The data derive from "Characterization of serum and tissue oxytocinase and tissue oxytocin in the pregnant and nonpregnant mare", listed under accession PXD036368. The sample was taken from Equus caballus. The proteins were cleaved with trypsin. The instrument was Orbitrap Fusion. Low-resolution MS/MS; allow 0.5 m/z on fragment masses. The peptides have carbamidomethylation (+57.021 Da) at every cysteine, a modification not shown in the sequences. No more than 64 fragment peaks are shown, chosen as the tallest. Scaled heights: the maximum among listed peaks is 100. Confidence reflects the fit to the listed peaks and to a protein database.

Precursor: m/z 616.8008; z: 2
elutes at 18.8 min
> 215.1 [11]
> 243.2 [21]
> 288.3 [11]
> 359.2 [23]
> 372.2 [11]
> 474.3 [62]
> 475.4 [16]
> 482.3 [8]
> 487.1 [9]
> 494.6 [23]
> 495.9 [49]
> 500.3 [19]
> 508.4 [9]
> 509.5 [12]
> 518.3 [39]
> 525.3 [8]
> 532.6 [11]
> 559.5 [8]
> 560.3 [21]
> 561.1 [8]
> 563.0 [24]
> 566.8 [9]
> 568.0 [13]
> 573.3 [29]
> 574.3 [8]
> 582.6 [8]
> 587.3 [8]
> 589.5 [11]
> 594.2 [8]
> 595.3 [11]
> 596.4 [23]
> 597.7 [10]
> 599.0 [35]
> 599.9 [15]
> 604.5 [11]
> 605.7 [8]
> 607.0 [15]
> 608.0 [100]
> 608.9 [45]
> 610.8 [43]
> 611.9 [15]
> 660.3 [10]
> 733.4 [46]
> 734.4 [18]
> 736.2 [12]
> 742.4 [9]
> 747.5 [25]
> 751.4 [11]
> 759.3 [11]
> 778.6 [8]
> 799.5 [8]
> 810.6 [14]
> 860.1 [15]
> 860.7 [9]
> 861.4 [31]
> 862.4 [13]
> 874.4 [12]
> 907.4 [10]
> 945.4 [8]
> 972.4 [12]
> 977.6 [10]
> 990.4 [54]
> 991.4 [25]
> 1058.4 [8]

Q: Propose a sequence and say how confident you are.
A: LEEQCVDALR
Match probability: 99%

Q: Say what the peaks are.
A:
  288.3 y2
  359.2 y3
  474.3 y4
  573.3 y5
  733.4 y6
  861.4 y7
  990.4 y8
  495.9 y8^2
  560.3 y9^2
  243.2 b2
  372.2 b3
  500.3 b4
  660.3 b5
  759.3 b6
  874.4 b7
  945.4 b8
  1058.4 b9
  972.4 y8-18
  482.3 b4-18
  742.4 b6-17
  215.1 a2
  608.0 precursor-18^2
  475.4 y4+i
  574.3 y5+i
  734.4 y6+i
  862.4 y7+i
  991.4 y8+i

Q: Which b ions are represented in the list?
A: b2, b3, b4, b5, b6, b7, b8 and b9.

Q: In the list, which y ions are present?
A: y2, y3, y4, y5, y6, y7, y8 and y9.